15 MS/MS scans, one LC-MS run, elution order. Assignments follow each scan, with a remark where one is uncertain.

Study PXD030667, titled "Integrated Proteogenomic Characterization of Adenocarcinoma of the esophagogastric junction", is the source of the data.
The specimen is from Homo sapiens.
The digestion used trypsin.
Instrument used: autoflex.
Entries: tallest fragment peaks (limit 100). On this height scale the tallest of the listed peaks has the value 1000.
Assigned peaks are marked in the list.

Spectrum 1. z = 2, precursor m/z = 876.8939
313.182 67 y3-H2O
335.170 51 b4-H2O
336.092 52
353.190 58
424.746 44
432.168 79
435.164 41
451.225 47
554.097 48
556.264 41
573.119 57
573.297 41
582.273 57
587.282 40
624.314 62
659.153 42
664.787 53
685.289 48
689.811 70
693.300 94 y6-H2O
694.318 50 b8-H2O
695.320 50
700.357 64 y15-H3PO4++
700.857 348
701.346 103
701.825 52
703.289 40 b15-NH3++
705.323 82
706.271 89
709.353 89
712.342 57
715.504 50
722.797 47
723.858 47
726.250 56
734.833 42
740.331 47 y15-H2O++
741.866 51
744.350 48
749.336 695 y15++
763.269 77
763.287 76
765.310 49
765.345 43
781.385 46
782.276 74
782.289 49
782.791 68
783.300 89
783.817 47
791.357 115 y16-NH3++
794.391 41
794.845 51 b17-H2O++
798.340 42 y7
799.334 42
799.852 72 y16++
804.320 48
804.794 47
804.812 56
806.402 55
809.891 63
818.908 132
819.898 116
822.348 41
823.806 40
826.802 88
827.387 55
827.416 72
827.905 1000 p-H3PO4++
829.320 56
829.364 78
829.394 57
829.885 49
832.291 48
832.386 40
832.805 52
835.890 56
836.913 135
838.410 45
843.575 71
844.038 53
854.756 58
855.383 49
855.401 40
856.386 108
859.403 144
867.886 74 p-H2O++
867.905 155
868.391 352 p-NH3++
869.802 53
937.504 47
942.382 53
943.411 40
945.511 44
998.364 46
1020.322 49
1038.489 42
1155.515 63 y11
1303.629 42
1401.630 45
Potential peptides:
* GPTPSGTNVGSSGRS[Phospho]PSK 35%
* GPTPSGTNVGSSGRSPS[Phospho]K 10%
* GPTPSGTNVGSS[Phospho]GRSPSK 5%
* none of these 50%
Same sequence; the site is what is uncertain.

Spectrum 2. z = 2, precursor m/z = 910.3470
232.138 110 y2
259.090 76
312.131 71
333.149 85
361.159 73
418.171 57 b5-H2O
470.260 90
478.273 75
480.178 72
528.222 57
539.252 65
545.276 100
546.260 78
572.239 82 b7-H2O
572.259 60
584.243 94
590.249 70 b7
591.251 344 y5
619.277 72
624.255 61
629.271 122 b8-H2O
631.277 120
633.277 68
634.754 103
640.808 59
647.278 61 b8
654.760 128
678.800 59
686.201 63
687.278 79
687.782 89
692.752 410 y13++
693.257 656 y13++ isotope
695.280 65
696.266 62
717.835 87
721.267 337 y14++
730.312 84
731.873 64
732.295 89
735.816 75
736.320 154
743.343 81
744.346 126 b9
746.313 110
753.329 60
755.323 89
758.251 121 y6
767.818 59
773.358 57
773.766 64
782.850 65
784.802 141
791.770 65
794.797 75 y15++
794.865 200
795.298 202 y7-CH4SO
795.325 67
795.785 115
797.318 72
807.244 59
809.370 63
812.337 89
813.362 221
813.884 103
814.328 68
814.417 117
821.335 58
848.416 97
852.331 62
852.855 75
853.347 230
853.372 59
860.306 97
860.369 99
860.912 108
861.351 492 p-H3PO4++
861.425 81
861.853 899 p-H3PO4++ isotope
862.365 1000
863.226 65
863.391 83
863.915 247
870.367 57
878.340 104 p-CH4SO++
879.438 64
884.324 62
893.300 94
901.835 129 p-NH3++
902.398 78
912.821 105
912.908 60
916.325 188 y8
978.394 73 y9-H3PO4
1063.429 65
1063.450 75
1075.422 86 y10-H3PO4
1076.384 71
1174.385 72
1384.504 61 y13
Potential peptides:
* SGSFGPGGPC[Carbamidomethyl]GTS[Phospho]PM[Oxidation]DGR 98%
Modifications: carbamidomethylation on C10, phosphorylation on S13 and oxidation on M15 | Backbone bonds with an ion: 10 of 17 | Protein: Rho guanine nucleotide exchange factor 17 (ARHGEF17, Q96PE2) | Residues whose order the peaks leave open: S1-S3, P6-G7, G11-T12, P14-D16, G17-R18

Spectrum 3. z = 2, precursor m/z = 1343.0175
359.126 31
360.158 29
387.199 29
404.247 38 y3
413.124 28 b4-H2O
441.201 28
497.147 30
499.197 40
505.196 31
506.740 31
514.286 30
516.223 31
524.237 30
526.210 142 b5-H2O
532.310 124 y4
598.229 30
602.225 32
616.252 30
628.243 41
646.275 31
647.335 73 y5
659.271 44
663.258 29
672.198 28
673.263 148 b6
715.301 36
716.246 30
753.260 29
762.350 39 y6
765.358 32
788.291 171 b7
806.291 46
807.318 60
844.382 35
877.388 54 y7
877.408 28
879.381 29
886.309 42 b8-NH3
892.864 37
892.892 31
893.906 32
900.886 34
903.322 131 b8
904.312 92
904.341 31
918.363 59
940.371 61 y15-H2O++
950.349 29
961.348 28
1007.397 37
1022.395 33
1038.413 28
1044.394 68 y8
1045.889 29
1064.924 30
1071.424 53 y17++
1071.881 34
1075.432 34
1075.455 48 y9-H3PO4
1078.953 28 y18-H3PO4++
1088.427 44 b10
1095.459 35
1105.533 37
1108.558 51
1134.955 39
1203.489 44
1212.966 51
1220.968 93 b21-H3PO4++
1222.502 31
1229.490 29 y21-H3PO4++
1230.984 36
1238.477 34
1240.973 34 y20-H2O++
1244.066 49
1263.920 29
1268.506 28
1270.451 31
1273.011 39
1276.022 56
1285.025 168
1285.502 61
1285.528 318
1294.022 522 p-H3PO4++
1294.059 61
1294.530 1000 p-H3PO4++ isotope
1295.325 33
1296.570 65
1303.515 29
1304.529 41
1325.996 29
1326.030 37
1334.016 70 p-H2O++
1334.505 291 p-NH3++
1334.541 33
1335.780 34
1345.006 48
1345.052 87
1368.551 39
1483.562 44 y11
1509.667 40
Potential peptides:
* EGDELEDN[Deamidated]GKNFYES[Phospho]DDDQKEK 80%
* EGDELEDNGKN[Deamidated]FYES[Phospho]DDDQKEK 5%
Protein: AP-3 complex subunit beta-1 (AP3B1, O00203)

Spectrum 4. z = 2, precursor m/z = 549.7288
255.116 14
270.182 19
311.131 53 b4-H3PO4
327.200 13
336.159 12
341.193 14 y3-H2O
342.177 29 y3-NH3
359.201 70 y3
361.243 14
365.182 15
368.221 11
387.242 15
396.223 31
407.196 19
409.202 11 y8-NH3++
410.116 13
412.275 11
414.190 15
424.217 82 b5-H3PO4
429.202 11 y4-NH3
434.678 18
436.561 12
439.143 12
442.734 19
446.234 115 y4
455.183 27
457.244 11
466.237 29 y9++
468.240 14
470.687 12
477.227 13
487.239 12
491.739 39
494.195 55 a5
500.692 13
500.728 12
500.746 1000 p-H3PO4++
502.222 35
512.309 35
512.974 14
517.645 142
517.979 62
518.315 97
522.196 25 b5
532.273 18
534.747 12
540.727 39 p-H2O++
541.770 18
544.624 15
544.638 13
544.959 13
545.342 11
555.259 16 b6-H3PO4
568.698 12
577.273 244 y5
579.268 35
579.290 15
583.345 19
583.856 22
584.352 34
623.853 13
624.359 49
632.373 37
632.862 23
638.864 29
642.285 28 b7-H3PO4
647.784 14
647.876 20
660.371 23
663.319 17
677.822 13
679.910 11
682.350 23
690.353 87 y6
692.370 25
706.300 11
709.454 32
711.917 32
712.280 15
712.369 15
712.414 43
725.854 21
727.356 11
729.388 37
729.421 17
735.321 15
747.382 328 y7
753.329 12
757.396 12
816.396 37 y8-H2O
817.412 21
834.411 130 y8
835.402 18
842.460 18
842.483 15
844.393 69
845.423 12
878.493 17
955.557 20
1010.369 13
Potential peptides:
* S[Phospho]PSGLMSPSR 99%
Modifications: phosphorylation on S1 | Backbone bonds with an ion: 7 of 9 | Protein: Calmodulin-regulated spectrin-associated protein 3 (CAMSAP3, Q9P1Y5) | Residues whose order the peaks leave open: P8-R10

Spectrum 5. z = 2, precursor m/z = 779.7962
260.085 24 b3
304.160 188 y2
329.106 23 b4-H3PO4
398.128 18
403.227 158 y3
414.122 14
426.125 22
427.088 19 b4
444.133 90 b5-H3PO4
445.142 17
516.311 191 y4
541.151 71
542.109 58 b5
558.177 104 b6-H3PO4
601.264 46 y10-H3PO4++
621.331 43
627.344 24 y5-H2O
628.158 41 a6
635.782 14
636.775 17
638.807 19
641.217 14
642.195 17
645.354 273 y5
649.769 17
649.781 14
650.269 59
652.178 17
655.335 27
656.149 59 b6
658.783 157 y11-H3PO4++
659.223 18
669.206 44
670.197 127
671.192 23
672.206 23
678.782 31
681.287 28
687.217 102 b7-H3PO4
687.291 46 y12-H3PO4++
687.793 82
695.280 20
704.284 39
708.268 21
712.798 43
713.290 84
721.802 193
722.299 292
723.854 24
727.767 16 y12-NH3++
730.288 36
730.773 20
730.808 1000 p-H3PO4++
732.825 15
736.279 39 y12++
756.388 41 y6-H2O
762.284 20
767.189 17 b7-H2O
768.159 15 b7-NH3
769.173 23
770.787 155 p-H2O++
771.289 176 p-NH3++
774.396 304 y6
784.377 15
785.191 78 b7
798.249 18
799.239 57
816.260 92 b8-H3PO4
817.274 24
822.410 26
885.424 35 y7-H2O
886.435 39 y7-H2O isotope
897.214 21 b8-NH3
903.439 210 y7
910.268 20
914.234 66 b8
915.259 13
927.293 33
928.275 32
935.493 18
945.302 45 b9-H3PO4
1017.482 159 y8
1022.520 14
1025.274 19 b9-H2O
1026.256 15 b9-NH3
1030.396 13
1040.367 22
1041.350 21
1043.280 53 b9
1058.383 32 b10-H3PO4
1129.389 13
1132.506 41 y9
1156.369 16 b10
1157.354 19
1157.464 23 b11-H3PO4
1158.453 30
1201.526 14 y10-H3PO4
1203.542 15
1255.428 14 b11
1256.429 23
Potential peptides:
* SGDS[Phospho]DNEEELVER 99%
Modifications: phosphorylation on S4 | Backbone bonds with an ion: 10 of 12 | Protein: RNA-binding protein 5 (RBM5, P52756) | Residues whose order the peaks leave open: G2-D3, E12-R13

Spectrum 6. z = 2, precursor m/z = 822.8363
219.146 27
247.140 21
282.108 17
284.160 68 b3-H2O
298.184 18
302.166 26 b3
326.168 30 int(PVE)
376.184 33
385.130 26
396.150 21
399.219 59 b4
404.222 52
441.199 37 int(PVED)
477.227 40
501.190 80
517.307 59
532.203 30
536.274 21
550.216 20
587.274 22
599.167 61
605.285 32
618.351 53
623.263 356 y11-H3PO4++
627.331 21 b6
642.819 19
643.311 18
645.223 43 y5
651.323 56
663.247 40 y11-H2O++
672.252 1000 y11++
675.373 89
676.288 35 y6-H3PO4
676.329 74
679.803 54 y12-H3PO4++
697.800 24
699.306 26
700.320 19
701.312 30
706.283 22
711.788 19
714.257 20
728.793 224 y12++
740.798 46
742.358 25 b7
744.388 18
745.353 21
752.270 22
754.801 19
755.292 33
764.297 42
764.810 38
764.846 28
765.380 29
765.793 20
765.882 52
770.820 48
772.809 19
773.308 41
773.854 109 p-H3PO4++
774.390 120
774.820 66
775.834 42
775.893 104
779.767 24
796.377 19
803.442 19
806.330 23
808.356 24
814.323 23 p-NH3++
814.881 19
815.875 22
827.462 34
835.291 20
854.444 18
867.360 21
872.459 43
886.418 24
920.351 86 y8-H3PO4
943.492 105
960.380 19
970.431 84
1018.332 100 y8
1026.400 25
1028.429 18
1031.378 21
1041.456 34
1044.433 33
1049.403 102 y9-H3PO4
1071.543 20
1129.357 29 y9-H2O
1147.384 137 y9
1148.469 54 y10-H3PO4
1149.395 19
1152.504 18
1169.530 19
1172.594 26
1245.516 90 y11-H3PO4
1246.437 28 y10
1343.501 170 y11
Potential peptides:
* STLPVEDEESSES[Phospho]R 45%
* STLPVEDEESS[Phospho]ESR 30%
* STLPVEDEES[Phospho]SESR 25%
Same sequence; the site is what is uncertain.
Protein: General transcription factor II-I (GTF2I, P78347)

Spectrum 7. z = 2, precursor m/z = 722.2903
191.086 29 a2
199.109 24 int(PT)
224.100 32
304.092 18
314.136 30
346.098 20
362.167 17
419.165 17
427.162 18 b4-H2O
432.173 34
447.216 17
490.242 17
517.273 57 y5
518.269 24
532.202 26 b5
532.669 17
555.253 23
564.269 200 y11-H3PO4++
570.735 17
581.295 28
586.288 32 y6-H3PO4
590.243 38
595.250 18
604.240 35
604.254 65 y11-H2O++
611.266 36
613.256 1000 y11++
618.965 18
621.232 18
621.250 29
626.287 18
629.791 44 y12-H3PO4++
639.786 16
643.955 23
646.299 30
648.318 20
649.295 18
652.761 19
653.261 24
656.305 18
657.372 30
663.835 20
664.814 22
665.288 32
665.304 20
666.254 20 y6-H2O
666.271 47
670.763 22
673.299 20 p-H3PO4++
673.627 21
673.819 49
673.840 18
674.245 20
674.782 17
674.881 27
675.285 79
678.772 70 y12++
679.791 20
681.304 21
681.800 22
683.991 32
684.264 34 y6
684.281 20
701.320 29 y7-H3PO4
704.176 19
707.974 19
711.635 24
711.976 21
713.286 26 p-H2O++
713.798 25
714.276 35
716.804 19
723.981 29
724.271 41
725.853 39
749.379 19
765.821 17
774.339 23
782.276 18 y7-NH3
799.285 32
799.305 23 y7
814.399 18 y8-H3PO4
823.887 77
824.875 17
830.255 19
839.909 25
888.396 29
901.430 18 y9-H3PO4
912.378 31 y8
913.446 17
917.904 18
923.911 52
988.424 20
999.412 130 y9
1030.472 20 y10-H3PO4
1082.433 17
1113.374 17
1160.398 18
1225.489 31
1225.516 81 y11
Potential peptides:
* SMPESLDS[Phospho]PTSGR 98%
Modifications: phosphorylation on S8 | Backbone bonds with an ion: 7 of 12 | Protein: PDZ and LIM domain protein 5 (PDLIM5, Q96HC4) | Residues whose order the peaks leave open: P3-E4, P9-R13

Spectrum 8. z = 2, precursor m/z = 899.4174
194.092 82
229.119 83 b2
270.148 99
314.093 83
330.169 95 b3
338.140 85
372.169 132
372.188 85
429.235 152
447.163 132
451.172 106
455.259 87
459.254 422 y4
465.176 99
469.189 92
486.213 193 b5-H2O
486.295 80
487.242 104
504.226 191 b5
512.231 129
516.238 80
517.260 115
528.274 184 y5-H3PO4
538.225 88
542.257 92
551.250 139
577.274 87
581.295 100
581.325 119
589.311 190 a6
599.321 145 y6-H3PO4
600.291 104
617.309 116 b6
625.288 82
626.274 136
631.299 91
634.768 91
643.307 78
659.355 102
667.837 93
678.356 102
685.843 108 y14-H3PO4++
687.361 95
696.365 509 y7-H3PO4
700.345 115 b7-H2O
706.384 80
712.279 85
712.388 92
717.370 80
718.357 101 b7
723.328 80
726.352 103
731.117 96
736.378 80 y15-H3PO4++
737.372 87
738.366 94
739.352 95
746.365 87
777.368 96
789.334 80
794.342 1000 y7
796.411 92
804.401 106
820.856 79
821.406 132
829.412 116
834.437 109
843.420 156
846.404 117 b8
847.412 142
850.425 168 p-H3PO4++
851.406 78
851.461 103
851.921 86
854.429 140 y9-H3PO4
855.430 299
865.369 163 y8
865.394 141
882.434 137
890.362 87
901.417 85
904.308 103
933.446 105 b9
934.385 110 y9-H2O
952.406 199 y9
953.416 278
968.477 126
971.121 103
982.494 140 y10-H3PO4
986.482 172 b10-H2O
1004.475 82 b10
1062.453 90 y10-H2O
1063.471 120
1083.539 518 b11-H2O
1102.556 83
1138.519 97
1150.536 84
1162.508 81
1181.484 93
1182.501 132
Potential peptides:
* LDTSSLTQSAPAS[Phospho]PTNK 98%
Modifications: phosphorylation on S13 | Backbone bonds with an ion: 9 of 16 | Protein: Regulatory-associated protein of mTOR (RPTOR, Q8N122) | Residues whose order the peaks leave open: L1-D2, P11-S13, P14-K17

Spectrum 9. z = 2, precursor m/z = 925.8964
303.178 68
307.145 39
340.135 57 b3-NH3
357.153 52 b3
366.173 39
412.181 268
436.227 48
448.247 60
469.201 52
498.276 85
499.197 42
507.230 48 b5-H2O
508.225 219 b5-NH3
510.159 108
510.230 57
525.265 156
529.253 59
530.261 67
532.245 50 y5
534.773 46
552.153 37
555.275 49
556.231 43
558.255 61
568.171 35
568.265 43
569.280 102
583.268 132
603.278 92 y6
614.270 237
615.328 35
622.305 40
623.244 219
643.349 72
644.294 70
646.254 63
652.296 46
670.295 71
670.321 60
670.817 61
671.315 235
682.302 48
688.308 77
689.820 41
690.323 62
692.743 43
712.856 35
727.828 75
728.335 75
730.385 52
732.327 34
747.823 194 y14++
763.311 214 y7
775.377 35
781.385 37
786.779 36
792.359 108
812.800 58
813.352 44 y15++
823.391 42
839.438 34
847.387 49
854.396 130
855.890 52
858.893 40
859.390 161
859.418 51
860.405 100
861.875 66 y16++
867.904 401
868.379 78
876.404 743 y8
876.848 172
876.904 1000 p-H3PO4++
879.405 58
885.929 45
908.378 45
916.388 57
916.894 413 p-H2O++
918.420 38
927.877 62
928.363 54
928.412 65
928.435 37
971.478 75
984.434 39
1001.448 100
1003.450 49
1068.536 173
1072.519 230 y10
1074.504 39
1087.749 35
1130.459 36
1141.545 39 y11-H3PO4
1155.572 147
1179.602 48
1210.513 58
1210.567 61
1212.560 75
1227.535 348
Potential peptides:
* QPMPASS[Phospho]PVIC[Carbamidomethyl]AGGQDR 85%
* QPMPAS[Phospho]SPVIC[Carbamidomethyl]AGGQDR 10%
Same sequence; the site is what is uncertain.
Modifications: phosphorylation on S7 and carbamidomethylation on C11 | Backbone bonds with an ion: 8 of 16 | Protein: Poly(rC)-binding protein 1 (PCBP1, Q15365) | Residues whose order the peaks leave open: P4-S7, P8-V9, G13-R17

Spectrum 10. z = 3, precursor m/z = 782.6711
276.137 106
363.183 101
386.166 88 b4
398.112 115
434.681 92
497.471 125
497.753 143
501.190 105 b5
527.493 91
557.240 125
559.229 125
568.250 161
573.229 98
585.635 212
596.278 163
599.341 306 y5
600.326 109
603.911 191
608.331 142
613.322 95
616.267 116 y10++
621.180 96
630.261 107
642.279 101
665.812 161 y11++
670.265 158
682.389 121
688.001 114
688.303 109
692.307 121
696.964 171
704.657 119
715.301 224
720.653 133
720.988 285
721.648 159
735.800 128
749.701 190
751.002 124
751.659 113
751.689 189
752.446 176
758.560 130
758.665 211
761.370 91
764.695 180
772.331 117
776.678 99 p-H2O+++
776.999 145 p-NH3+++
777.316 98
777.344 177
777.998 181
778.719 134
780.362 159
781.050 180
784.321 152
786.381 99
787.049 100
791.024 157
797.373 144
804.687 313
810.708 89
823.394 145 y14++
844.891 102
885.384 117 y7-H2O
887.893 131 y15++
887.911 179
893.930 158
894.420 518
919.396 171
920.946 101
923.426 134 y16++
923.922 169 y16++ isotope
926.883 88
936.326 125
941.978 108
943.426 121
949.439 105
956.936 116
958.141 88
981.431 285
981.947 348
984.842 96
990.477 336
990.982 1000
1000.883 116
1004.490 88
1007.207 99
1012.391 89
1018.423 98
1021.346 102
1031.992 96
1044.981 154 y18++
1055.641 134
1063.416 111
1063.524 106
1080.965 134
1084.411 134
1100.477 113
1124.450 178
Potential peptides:
* GEAQDAESDLVDGRHS[Phospho]PPMVR 65%
* none of these 35%

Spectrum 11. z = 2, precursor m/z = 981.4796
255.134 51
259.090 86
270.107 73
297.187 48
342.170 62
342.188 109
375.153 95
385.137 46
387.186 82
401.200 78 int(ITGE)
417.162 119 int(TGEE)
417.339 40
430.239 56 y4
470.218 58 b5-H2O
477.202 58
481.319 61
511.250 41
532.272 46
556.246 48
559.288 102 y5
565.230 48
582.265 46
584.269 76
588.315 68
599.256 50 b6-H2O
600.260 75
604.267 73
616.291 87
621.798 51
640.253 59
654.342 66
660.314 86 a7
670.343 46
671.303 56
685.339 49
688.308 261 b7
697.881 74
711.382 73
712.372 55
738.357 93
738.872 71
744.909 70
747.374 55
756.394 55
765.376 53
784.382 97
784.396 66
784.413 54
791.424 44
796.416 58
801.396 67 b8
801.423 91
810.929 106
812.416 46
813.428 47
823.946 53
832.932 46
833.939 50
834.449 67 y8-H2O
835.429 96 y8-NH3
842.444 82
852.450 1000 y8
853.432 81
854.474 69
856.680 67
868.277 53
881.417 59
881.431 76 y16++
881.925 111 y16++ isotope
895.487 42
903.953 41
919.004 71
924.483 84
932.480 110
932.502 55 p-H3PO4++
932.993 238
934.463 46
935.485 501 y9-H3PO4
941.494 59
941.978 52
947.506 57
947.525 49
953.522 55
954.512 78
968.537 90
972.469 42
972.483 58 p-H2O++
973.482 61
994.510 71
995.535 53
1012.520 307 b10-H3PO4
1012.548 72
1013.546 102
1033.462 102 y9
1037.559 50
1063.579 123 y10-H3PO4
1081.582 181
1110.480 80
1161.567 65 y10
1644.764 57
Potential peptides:
* SITGEEALKT[Phospho]PPVEAPSR 90%
Modifications: phosphorylation on T10 | Backbone bonds with an ion: 7 of 17 | Protein: Rab effector MyRIP (MYRIP, Q8NFW9) | Residues whose order the peaks leave open: S1-I2, T3-A7, P11-V13, A15-R18

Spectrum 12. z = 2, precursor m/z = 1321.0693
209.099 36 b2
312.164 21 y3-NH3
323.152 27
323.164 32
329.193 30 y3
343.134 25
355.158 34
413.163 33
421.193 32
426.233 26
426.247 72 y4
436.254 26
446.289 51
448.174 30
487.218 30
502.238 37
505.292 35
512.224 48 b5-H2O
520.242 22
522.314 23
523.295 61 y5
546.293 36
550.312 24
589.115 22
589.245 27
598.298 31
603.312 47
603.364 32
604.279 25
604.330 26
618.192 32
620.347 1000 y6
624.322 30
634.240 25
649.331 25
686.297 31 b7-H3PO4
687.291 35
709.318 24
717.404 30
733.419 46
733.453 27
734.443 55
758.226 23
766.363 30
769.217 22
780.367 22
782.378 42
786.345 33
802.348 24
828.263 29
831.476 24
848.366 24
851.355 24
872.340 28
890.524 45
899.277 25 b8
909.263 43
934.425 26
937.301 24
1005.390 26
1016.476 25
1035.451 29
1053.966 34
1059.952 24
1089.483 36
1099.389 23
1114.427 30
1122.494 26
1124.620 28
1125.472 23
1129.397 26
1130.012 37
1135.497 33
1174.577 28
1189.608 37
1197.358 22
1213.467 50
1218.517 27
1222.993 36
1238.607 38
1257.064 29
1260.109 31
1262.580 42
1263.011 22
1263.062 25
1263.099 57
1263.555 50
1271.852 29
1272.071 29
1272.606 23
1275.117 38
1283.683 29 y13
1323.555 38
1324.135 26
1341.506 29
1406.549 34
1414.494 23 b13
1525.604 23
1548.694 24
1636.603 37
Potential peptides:
* HAASYSS[Phospho]DSENQGSYSGVIPPPPGR with an M+1 precursor 30%
* HAAS[Phospho]YSSDSENQGSYSGVIPPPPGR with an M+1 precursor 25%
* HAASYS[Phospho]SDSENQGSYSGVIPPPPGR with an M+1 precursor 15%
* HAASYSSDS[Phospho]ENQGSYSGVIPPPPGR with an M+1 precursor 10%
* none of these 20%
Same sequence; the site is what is uncertain.

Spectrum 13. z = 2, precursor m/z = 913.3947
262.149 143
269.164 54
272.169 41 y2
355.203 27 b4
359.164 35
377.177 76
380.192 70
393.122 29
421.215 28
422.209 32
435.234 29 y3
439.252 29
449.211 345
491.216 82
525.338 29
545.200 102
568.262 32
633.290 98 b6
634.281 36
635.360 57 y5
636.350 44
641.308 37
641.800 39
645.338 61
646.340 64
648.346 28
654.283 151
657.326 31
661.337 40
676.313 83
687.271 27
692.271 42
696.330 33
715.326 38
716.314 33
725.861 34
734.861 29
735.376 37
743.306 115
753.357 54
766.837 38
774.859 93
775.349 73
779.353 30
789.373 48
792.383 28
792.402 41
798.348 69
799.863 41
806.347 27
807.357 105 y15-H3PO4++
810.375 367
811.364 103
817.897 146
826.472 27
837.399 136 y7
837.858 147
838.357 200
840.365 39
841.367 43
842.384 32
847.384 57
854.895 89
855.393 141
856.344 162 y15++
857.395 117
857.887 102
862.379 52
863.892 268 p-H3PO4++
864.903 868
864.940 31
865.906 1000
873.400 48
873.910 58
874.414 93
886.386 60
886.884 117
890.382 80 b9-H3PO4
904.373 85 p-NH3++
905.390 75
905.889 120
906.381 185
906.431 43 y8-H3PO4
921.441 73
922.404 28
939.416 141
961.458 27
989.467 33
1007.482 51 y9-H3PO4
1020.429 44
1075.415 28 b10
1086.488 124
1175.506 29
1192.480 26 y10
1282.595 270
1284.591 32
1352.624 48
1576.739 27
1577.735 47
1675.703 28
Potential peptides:
* LPGSYDSTS[Phospho]SDSLYPR with an M+1 precursor 70%
* LPGSYDS[Phospho]TSSDSLYPR with an M+1 precursor 10%
* LPGSYDST[Phospho]SSDSLYPR with an M+1 precursor 5%
* none of these 15%
Same sequence; the site is what is uncertain.
Protein: Linker for activation of T-cells family member 1 (LAT, O43561)

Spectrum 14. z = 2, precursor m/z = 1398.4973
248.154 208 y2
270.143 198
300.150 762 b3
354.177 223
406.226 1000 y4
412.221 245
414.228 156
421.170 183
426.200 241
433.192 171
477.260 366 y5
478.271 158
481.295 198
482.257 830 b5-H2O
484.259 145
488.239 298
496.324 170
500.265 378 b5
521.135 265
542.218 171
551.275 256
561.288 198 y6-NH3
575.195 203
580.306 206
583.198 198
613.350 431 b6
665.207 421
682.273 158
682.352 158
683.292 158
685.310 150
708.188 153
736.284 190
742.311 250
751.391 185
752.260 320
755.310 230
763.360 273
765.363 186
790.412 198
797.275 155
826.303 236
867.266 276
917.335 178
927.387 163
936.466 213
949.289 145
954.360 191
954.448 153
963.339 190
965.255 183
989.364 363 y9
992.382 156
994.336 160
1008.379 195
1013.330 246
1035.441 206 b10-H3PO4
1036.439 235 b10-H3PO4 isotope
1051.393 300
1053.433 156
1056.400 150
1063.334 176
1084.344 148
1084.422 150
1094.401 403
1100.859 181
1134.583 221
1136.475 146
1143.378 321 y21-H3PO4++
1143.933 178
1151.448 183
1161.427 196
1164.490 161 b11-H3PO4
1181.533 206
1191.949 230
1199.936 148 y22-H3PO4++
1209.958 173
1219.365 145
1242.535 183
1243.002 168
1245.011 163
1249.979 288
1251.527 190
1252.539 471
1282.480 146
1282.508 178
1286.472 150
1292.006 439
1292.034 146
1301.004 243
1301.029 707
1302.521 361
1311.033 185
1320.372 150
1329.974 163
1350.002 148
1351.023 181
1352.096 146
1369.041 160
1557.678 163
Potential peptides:
* ALDISLS[Phospho]S[Phospho]GEEDEGDEEDS[Phospho]TAGTTK 40%
* ALDISLS[Phospho]S[Phospho]GEEDEGDEEDST[Phospho]AGTTK 5%
* ALDISLS[Phospho]SGEEDEGDEEDS[Phospho]T[Phospho]AGTTK 5%
* none of these 50%
Same sequence; the site is what is uncertain.

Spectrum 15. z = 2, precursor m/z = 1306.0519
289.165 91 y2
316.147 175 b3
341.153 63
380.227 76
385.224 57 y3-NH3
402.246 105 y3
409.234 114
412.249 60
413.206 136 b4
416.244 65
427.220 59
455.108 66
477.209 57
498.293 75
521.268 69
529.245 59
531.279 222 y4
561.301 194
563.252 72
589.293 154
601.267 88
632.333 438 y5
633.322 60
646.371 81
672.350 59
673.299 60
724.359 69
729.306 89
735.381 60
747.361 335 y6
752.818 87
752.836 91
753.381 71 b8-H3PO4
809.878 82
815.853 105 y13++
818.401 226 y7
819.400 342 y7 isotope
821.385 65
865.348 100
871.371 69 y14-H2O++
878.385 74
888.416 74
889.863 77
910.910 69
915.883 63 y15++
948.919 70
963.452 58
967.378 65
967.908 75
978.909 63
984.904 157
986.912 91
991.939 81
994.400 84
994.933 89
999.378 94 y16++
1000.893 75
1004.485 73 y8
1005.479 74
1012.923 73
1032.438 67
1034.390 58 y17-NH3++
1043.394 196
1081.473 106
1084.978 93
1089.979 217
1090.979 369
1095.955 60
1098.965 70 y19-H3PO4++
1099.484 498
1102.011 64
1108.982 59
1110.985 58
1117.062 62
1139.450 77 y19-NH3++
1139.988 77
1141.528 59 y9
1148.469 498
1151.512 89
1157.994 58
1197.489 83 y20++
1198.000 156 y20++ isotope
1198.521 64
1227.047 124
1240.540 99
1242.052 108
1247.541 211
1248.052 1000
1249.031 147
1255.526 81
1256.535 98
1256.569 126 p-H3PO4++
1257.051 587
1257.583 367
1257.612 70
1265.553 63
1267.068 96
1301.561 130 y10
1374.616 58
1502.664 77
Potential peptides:
* TDVPLSS[Phospho]AEEAEC[Carbamidomethyl]HWADTELNR with an M+1 precursor 80%
* TDVPLS[Phospho]SAEEAEC[Carbamidomethyl]HWADTELNR with an M+1 precursor 20%
Same sequence; the site is what is uncertain.
Protein: Protein O-linked-mannose beta-1,2-N-acetylglucosaminyltransferase 1 (POMGNT1, Q8WZA1)